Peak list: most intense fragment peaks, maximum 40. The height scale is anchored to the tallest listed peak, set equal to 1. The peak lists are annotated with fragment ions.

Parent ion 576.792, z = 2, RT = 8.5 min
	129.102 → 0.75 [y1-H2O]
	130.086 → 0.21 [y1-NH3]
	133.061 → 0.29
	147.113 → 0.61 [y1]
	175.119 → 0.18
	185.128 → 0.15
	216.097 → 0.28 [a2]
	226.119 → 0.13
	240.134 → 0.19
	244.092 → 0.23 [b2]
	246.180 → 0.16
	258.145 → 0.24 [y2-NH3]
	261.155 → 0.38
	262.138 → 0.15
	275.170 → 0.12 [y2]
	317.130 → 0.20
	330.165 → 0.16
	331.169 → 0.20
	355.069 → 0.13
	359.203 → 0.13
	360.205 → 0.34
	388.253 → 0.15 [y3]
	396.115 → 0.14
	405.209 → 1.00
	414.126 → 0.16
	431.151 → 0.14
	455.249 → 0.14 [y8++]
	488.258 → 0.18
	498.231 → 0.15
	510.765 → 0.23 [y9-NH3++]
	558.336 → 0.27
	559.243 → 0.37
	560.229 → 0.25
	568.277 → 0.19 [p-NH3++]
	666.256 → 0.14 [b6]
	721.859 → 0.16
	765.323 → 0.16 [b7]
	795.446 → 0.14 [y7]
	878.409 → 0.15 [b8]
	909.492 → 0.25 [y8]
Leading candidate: DQNGNHVIQK (confidence 99%)
PTMs: none
Molecular formula: C47H77N17O17
Monoisotopic mass: 1151.5683 Da
Share of listed intensity explained: 42%
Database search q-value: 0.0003
Observed mass: 1151.569 Da
Residues whose order the peaks leave open: D1-Q2, G4-H6

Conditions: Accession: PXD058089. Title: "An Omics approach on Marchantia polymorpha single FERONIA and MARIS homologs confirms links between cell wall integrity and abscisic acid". Sample source (organism): Marchantia polymorpha. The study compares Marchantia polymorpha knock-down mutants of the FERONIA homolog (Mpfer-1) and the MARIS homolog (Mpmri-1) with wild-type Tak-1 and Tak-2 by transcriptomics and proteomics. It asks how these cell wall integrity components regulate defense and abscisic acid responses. Sample details: run type: fraction series; material: thallus with rhizoids; pooled conditions: Tak-1, Tak-2, Mpfer-1, Mpmri-1; extract: strong cation exchange fractionation; fraction: SCX fraction 5. Proteolysis: trypsin. The instrument was Q Exactive Plus, and the fragmentation method was HCD.